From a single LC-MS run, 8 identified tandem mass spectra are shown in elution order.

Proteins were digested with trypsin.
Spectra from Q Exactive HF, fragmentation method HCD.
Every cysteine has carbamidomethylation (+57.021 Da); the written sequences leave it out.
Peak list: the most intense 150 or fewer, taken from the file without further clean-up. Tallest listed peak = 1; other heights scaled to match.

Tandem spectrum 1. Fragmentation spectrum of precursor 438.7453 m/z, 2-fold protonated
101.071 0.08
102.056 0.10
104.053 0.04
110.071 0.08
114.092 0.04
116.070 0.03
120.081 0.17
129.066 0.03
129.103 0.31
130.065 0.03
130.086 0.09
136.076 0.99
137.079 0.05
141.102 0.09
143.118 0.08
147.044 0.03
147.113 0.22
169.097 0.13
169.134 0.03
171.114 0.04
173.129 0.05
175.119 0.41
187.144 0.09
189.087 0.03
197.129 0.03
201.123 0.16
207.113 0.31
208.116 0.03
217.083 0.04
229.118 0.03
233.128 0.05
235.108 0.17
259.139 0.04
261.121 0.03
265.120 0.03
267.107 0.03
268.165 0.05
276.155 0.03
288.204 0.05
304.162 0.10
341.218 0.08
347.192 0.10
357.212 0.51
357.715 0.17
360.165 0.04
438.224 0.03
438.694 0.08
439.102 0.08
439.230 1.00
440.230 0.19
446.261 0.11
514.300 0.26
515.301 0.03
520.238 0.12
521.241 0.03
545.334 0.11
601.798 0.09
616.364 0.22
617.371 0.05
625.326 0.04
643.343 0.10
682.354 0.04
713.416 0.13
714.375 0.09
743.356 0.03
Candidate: YPAVVAEK
Confidence: firm, 99%
Error: +0.9 ppm
Intensity explained: 47%
Ions assigned:
136.076 → immonium Y
357.212 → y7++
129.103 → y1-H2O
616.364 → y6
147.113 → y1
357.715 → y7++ isotope
169.097 → internal-PA
713.416 → y7
545.334 → y5
446.261 → y4
102.056 → immonium E
304.162 → a3
347.192 → y3
130.086 → y1-NH3
141.102 → internal-PA-CO
143.118 → internal-AV-CO
341.218 → internal-AVVA
137.079 → immonium Y isotope
233.128 → a2
268.165 → internal-PAV
617.371 → y6 isotope
171.114 → internal-AV
276.155 → y2
261.121 → b2

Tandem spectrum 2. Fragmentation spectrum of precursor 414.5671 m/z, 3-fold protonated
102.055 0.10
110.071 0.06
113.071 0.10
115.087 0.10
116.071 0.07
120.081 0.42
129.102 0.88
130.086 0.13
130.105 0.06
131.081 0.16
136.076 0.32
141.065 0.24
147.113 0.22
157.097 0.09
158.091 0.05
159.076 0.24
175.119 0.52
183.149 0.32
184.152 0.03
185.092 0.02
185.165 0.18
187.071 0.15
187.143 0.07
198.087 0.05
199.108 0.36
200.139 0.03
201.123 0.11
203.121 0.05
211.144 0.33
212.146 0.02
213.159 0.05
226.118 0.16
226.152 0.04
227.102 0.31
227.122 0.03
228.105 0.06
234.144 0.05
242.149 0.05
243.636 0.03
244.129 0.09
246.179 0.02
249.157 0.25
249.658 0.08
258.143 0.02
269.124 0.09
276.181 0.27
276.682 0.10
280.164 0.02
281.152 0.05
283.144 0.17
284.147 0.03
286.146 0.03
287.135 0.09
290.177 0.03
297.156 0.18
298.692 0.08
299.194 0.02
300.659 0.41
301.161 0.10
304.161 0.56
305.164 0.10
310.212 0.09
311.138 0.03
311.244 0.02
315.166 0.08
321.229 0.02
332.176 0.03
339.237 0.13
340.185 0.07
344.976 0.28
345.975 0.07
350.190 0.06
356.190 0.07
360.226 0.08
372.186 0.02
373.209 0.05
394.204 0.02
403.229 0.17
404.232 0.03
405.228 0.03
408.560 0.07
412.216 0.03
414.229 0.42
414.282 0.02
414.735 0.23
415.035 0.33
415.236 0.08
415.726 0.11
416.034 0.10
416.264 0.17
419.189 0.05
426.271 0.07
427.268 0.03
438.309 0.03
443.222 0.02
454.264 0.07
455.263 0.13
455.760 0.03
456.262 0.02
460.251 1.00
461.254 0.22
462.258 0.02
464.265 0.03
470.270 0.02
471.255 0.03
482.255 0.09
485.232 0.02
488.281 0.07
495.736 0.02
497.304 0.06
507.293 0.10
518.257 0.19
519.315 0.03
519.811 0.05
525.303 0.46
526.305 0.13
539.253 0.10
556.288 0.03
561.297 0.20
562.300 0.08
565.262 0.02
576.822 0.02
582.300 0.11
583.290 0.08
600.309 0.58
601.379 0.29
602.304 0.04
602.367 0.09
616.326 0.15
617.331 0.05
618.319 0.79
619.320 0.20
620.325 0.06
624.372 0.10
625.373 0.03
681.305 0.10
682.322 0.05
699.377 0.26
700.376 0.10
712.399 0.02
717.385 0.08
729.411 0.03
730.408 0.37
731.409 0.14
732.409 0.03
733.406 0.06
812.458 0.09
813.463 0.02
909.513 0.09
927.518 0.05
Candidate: ADKPLVGTGVER
Confidence: firm, 99%
Error: +1.5 ppm
Intensity explained: 53%
Ions assigned:
460.251 → y4
129.102 → internal-VG-CO
618.319 → y6
600.309 → y6-H2O
304.161 → y2
175.119 → y1
525.303 → b5
300.659 → y6-H2O++
211.144 → internal-PL
183.149 → internal-PL-CO
699.377 → y7-H2O
159.076 → a2
461.254 → y4 isotope
619.320 → y6 isotope
561.297 → y5
185.165 → internal-LV-CO
297.156 → b3-H2O
403.229 → y3
187.071 → b2
455.263 → y9-H2O++
526.305 → b5 isotope
339.237 → internal-KPL
624.372 → b6
507.293 → b5-H2O
301.161 → y6-H2O++ isotope
700.376 → y7-H2O isotope
102.055 → immonium E
305.164 → y2 isotope
287.135 → y2-NH3
310.212 → internal-PLV
244.129 → internal-DK
157.097 → internal-VG
812.458 → y8-H2O
909.513 → y9-H2O
717.385 → y7
562.300 → y5 isotope
315.166 → b3
454.264 → internal-DKPL
408.560 → p-H2O+++
497.304 → a5
350.190 → y7-H2O++
620.325 → y6 2nd isotope
130.105 → internal-VG-CO isotope
213.159 → internal-LV
927.518 → y9
281.152 → y5++
158.091 → y1-NH3
625.373 → b6 isotope
438.309 → internal-KPLV
184.152 → internal-PL-CO isotope
455.760 → y9-H2O++ isotope
464.265 → y9++
412.216 → b4
404.232 → y3 isotope
456.262 → y9-H2O++ 2nd isotope
462.258 → y4 2nd isotope
576.822 → y11-H2O++
212.146 → internal-PL isotope
443.222 → y4-NH3
813.463 → y8-H2O isotope
394.204 → b4-H2O
258.143 → internal-VGT

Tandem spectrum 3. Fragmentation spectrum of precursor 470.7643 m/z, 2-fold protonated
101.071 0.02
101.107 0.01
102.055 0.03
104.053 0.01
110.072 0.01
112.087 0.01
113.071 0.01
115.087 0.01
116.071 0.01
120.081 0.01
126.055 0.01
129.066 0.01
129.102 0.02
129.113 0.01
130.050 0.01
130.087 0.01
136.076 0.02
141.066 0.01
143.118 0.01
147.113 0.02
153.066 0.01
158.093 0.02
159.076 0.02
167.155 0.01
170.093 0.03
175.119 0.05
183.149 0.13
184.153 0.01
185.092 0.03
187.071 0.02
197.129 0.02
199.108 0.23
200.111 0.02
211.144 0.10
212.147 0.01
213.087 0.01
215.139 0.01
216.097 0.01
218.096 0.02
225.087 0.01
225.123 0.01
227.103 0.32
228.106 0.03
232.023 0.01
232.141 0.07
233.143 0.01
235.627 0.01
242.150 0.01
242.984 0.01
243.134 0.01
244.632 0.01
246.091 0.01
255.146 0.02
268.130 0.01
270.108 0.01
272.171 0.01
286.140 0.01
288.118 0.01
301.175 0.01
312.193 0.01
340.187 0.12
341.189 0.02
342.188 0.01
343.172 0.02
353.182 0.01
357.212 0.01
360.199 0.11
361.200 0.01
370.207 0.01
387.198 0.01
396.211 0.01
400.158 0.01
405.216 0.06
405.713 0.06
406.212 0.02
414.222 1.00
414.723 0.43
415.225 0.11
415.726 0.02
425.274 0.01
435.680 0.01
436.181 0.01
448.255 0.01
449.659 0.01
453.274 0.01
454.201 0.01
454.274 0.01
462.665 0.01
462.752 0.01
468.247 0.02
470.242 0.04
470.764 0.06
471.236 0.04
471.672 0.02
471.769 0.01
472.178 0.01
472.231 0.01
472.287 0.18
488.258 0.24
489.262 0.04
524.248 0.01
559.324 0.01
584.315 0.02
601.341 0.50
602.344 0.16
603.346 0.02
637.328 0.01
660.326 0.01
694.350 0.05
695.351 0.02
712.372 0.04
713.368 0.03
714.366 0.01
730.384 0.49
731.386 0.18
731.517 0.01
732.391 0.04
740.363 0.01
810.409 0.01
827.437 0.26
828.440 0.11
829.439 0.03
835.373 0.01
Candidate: IPELQQGR
Confidence: firm, 99%
Error: +0.3 ppm
Intensity explained: 85%
Ions assigned:
414.222 → y7++
601.341 → y5
730.384 → y6
414.723 → y7++ isotope
227.103 → internal-PE
827.437 → y7
488.258 → y4
199.108 → internal-PE-CO
731.386 → y6 isotope
602.344 → y5 isotope
183.149 → a2
340.187 → b3
360.199 → y3
415.225 → y7++ 2nd isotope
828.440 → y7 isotope
211.144 → b2
232.141 → y2
405.713 → y7-NH3++
470.764 → p++
405.216 → y7-H2O++
175.119 → y1
489.262 → y4 isotope
712.372 → y6-H2O
732.391 → y6 2nd isotope
228.106 → internal-PE isotope
829.439 → y7 2nd isotope
102.055 → immonium E
406.212 → y7-NH3++ isotope
341.189 → b3 isotope
468.247 → internal-PELQ
603.346 → y5 2nd isotope
101.071 → immonium Q
343.172 → y3-NH3
200.111 → internal-PE-CO isotope
584.315 → y5-NH3
415.726 → y7++ 3rd isotope
158.093 → y1-NH3
215.139 → internal-EL-CO
425.274 → a4
361.200 → y3 isotope
212.147 → b2 isotope
810.409 → y7-NH3
301.175 → y5++
225.123 → internal-EL-H2O
453.274 → b4
184.153 → a2 isotope
312.193 → a3
112.087 → immonium R-NH3
342.188 → y3-H2O
242.150 → internal-LQ
370.207 → internal-LQQ
243.134 → internal-EL
454.274 → b4 isotope
129.113 → immonium R
244.632 → y4++
233.143 → y2 isotope

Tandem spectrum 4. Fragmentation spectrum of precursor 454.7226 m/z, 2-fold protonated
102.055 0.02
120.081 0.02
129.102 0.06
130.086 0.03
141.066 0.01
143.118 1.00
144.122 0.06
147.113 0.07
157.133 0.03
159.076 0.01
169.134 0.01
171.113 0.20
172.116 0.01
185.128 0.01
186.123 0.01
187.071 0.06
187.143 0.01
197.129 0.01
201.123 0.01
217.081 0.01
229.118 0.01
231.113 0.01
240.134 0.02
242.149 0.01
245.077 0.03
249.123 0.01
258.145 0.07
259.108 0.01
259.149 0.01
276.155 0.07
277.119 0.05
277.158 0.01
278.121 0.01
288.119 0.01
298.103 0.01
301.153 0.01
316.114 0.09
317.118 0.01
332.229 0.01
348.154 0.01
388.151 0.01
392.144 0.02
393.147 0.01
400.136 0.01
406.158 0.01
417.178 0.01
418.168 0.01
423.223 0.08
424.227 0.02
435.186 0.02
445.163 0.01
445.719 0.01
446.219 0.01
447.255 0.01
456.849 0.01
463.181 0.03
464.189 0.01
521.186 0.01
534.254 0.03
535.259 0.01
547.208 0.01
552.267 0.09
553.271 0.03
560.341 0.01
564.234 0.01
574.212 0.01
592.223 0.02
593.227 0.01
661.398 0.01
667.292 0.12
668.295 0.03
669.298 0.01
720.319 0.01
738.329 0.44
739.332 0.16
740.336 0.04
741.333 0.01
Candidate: GLADEFEK
Confidence: firm, 99%
Error: +2.1 ppm
Intensity explained: 94%
Ions assigned:
143.118 → a2
738.329 → y6
171.113 → b2
739.332 → y6 isotope
667.292 → y5
552.267 → y4
316.114 → internal-ADE
423.223 → y3
147.113 → y1
276.155 → y2
258.145 → y2-H2O
144.122 → a2 isotope
129.102 → y1-H2O
187.071 → internal-AD
277.119 → internal-EF
740.336 → y6 2nd isotope
668.295 → y5 isotope
553.271 → y4 isotope
130.086 → y1-NH3
245.077 → internal-DE
463.181 → internal-ADEF
534.254 → y4-H2O
157.133 → internal-LA-CO
392.144 → internal-DEF
120.081 → immonium F
424.227 → y3 isotope
102.055 → immonium E
185.128 → internal-LA
317.118 → internal-ADE isotope
720.319 → y6-H2O
159.076 → internal-AD-CO
464.189 → internal-ADEF isotope
242.149 → b3
249.123 → internal-EF-CO
172.116 → b2 isotope
535.259 → y4-H2O isotope
298.103 → internal-ADE-H2O
277.158 → y2 isotope
406.158 → internal-EFE
669.298 → y5 2nd isotope
521.186 → internal-DEFE
259.108 → internal-EF-H2O
278.121 → internal-EF isotope
388.151 → internal-EFE-H2O
446.219 → p-H2O++ isotope
393.147 → internal-DEF isotope
445.719 → p-H2O++
259.149 → y2-H2O isotope
741.333 → y6 3rd isotope
217.081 → internal-DE-CO

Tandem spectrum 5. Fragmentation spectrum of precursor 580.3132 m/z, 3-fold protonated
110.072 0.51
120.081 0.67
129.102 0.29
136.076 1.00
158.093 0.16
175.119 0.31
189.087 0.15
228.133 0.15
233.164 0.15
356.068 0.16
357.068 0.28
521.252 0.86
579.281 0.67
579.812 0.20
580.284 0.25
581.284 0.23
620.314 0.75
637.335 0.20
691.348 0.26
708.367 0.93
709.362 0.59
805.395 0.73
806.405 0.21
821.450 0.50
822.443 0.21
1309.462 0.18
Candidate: VVHTEAALINAVNMTR
Confidence: firm, 99%
Error: -1.0 ppm
Intensity explained: 53%
Ions assigned:
708.367 → b7
521.252 → y4
620.314 → y5
805.395 → y7
110.072 → immonium H
821.450 → b8
175.119 → y1
691.348 → y6
806.405 → y7 isotope
637.335 → b6
158.093 → y1-NH3
228.133 → internal-IN

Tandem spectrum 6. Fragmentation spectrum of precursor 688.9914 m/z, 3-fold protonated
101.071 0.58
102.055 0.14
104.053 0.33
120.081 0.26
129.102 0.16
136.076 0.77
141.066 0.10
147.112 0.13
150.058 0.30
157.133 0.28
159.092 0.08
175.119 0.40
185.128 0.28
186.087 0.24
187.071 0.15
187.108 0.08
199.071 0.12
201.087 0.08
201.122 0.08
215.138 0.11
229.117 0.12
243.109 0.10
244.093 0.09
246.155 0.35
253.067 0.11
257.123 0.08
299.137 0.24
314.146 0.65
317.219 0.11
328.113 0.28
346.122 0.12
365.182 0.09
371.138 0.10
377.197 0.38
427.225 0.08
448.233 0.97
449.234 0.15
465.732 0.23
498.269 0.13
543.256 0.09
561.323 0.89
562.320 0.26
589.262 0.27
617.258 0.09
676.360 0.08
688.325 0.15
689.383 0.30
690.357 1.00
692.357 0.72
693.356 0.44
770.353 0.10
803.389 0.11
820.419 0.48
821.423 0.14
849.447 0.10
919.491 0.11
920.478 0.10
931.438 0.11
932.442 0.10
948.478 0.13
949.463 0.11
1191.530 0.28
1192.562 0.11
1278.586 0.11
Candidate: ANQLAGTMSGGEQQMLAMAR
Confidence: firm, 99%
Error: -1.3 ppm
Intensity explained: 56%
Ions assigned:
448.233 → y4
561.323 → y5
692.357 → y6
314.146 → b3
101.071 → immonium Q
820.419 → y7
693.356 → y6 isotope
175.119 → y1
377.197 → y3
246.155 → y2
104.053 → immonium M
157.133 → internal-LA-CO
185.128 → internal-LA
186.087 → b2
449.234 → y4 isotope
187.071 → internal-GE
821.423 → y7 isotope
102.055 → immonium E
948.478 → y8
498.269 → b5
931.438 → b10
1278.586 → y12
803.389 → y7-NH3
932.442 → b10 isotope
770.353 → b8-NH3
243.109 → internal-NQ
244.093 → internal-GGE
427.225 → b4
257.123 → internal-QQ

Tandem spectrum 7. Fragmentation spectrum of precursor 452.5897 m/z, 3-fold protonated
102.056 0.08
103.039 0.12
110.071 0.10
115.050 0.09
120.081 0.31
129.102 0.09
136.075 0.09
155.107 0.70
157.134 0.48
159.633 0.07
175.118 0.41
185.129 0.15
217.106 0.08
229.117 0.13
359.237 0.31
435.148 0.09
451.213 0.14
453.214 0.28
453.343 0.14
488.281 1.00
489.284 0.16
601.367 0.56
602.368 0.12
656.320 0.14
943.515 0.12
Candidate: ALVEGGEVIEALR
Confidence: firm, 99%
Error: +1.2 ppm
Intensity explained: 63%
Ions assigned:
488.281 → y4
601.367 → y5
157.134 → a2
175.118 → y1
359.237 → y3
489.284 → y4 isotope
185.129 → b2
656.320 → b7
229.117 → internal-VE
943.515 → y9
602.368 → y5 isotope
115.050 → internal-GG
102.056 → immonium E

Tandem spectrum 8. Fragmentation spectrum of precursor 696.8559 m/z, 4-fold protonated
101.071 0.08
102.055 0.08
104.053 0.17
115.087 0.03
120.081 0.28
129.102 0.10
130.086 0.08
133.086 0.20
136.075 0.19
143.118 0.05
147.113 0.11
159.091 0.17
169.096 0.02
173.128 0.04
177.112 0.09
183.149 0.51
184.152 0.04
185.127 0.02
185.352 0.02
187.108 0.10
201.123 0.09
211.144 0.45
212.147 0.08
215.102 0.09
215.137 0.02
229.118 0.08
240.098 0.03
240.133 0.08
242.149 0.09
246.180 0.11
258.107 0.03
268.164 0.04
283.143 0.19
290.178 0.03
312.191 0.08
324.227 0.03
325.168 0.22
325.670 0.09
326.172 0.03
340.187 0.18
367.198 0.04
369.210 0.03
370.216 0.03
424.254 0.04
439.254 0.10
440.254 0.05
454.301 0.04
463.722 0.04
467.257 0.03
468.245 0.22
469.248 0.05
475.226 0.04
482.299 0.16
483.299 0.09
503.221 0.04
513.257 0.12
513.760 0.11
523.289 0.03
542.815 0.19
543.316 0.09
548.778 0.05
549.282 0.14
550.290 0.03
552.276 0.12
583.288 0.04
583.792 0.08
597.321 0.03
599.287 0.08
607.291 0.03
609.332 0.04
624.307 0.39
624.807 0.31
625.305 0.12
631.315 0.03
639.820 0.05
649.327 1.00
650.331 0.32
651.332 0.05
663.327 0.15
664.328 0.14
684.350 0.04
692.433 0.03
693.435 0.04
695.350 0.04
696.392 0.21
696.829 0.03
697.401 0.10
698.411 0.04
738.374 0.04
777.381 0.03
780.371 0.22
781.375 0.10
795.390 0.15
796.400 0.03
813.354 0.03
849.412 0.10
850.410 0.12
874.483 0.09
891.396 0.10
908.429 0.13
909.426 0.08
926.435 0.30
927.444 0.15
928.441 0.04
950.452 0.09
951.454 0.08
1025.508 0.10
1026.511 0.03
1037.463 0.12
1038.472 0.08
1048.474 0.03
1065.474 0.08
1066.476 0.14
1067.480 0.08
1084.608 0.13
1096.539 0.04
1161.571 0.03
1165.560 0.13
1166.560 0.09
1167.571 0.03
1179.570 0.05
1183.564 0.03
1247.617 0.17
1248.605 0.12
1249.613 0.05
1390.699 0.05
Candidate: LAGAPAAEGVVCSLAGLPLEQMPGGAGYK
Confidence: good, 90%
Error: -1.5 ppm
Intensity explained: 44%
Ions assigned:
649.327 → y7
624.307 → y12++
650.331 → y7 isotope
624.807 → y12++ isotope
780.371 → y8
325.168 → y7++
468.245 → internal-PLEQ
136.075 → immonium Y
340.187 → internal-PLE
104.053 → immonium M
1247.617 → y12
1165.560 → b13-H2O
908.429 → y9
1037.463 → y10
625.305 → y12++ 2nd isotope
552.276 → y6
147.113 → y1
781.375 → y8 isotope
891.396 → y9-NH3
129.102 → y1-H2O
1166.560 → b13-H2O isotope
325.670 → y7++ isotope
242.149 → b3
102.055 → immonium E
130.086 → y1-NH3
1038.472 → y10 isotope
599.287 → internal-PLEQM
240.133 → internal-APA
909.426 → y9 isotope
101.071 → immonium Q
651.332 → y7 2nd isotope
1179.570 → y24-NH3++
469.248 → internal-PLEQ isotope
503.221 → internal-PGGAGY
367.198 → y3
1096.539 → b12
738.374 → b9
268.164 → internal-GLP
1183.564 → b13
258.107 → internal-AEG
326.172 → y7++ 2nd isotope
1167.571 → b13-H2O 2nd isotope
240.098 → internal-AEG-H2O
324.227 → internal-LPL
185.127 → b2